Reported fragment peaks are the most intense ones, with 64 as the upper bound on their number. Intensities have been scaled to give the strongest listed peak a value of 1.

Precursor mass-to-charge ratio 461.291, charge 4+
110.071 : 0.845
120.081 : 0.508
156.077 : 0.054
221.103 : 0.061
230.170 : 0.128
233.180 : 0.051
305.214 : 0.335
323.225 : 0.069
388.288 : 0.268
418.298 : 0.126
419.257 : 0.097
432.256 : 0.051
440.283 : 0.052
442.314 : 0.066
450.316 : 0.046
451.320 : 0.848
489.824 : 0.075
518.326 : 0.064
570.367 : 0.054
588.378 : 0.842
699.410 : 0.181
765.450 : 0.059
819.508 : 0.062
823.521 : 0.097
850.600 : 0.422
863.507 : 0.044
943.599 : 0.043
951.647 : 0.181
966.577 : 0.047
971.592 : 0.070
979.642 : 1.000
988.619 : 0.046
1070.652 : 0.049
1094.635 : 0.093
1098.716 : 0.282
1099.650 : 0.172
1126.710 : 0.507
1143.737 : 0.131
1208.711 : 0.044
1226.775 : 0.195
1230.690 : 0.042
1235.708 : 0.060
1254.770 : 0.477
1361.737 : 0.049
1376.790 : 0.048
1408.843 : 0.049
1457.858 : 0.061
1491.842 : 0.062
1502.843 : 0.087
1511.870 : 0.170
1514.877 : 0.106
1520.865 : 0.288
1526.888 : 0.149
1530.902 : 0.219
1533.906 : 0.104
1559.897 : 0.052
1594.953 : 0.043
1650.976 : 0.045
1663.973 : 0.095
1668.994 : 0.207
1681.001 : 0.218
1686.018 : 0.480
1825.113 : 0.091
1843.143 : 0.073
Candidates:
#1 [TMTpro]-LK[TMTpro]EFQHK[TMTpro] | very high
Elemental formula: C67[13C]21H143N15[15N]6O20
Intensity explained: 59%
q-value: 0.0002
From protein: Pentatricopeptide repeat-containing protein 2, mitochondrial (Ptcd2, A0A8I5ZPV5)
Position in protein: 48-54
Species: Rattus norvegicus
Precursor neutral mass: 1841.135 Da
Order not shown by the fragments: none
Assigned peaks: imm. H 110.071 | imm. F 120.081 | whole tag 305.214 | b1+ 418.298 | y4++ 432.256 | y1+ 451.320 | y2-H2O+ 570.367 | y2+ 588.378 | y3-NH3+ 699.410 | b2+ 850.600 | y4+ 863.507 | a3+ 951.647 | b3+ 979.642 | a4+ 1098.716 | b4+ 1126.710 | a5+ 1226.775 | b5+ 1254.770

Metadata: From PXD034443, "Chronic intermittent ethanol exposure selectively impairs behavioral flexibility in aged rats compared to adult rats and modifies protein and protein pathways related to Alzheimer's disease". In terms of species, the sample is from Rattus norvegicus. The protease used was trypsin. Mass spectrometer used: Q Exactive HF.